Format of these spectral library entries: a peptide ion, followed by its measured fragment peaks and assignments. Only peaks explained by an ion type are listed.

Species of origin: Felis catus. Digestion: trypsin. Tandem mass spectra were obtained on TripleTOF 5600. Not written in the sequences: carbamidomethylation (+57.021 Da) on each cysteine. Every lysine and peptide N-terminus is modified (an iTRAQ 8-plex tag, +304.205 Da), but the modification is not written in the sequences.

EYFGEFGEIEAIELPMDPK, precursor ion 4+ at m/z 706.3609
102.056	8	immonium E
136.076	7	immonium Y
157.134	8	int. AI-CO
185.128	9	int. AI
187.071	21	int. GE
201.106	20	int. PM-CO
205.097	8	int. FG
215.140	11	int. EI-CO
229.101	9	int. PM
243.133	32	int. EI
296.159	5	int. IEA-H2O
300.155	6	int. GEI
305.208	12	tag ion
314.172	22	int. IEA
334.139	18	int. FGE
344.127	40	int. PMD
406.256	5	a1
434.252	62	b1
443.214	12	int. EIEA
451.316	39	y1
548.369	21	y2
569.320	15	a2
597.315	56	b2
663.396	13	y3
716.384	12	a3
744.379	41	b3
794.442	5	y4
801.403	37	b4
891.490	12	y5
902.458	9	a5
930.445	100	b5
1077.514	18	b6
1134.536	32	b7
1235.576	6	a8
1263.579	73	b8
1376.665	7	b9
ID confidence: almost certain, 99%